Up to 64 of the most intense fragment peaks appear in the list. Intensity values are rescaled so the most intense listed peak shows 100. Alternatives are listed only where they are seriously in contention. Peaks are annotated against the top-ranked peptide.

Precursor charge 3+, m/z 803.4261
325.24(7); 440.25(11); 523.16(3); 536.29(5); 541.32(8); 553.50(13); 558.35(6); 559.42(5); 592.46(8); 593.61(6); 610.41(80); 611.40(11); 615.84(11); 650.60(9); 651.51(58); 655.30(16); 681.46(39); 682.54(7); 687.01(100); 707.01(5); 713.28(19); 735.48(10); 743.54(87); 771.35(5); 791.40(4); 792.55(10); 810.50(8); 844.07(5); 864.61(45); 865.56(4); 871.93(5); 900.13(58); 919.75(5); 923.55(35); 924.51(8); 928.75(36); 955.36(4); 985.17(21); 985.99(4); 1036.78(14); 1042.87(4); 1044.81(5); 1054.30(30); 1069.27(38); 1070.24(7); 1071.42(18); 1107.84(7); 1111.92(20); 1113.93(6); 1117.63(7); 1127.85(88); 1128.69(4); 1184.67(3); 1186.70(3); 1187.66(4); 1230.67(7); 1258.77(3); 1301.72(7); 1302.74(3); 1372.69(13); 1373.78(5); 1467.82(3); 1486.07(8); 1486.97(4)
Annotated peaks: 325.24 [y3], 440.25 [y4], 536.29 [y5-NH3], 541.32 [b6], 553.50 [y5], 592.46 [y6-H2O], 610.41 [y6], 611.40 [y6 iso1], 615.84 [b12^2], 651.51 [b13^2], 655.30 [b7], 681.46 [y7], 682.54 [y7 iso1], 687.01 [b14^2], 743.54 [b15^2], 792.55 [y8-H2O], 810.50 [y8], 864.61 [b17^2], 900.13 [b18^2], 923.55 [y9], 924.51 [y9 iso1], 928.75 [b19^2], 985.17 [b20^2], 1036.78 [y10], 1054.30 [y21^2], 1071.42 [b22^2], 1111.92 [y22^2], 1117.63 [b11], 1127.85 [b23^2], 1230.67 [b12], 1301.72 [b13], 1302.74 [b13 iso1], 1372.69 [b14], 1373.78 [b14 iso1], 1467.82 [b15-H2O]
Candidate sequences:
  SVDPAANPYMALAAILEAGLDGIK(+8.01)	near certain, 99%
Monoisotopic mass: 2407.2548 Da; Mass error: +0.7 ppm; Explained intensity: 82%

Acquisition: Sample origin: Staphylococcus aureus subsp. aureus str. Newman. Digest: trypsin. Fragment masses are of low resolution, good to about 0.5 m/z.